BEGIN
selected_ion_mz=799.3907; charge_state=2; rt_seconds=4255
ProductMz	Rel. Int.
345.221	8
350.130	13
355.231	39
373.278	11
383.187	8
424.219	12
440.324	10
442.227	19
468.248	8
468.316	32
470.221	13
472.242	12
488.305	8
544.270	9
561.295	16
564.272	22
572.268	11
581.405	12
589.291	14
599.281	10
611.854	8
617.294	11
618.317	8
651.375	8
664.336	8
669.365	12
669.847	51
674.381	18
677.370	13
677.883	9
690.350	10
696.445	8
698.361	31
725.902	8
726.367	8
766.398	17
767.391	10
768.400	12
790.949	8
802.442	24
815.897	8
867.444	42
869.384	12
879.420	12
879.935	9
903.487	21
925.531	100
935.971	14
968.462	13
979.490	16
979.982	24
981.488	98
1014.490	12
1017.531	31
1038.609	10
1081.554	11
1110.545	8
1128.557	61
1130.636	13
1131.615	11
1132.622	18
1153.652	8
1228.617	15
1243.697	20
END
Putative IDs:
1. DSGPLFNTDYDILK: 99%
Chemical formula: C72H108N16O25
Theoretical neutral mass: 1596.7672 Da
Error: -0.2 ppm
Backbone bonds with an ion: 9 of 13
Taxon: Homo sapiens
Order not shown by the fragments: D1-S2, P4-L5, I12-K14
Fragment annotation: y8 (981.488); y9 (1128.557); y11 2+ (669.847); y7 (867.444); y12 2+ (698.361); a5 (442.227); y6 (766.398); b5 (470.221); y3 (373.278); b6 (617.294); b6-H2O (599.281); y9-H2O (1110.545); y5 (651.375); y4 (488.305)

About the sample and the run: Sample: Homo sapiens. Sample details: material: esophagogastric junction tissue. The digest was prepared with trypsin. The mass spectrometer was autoflex.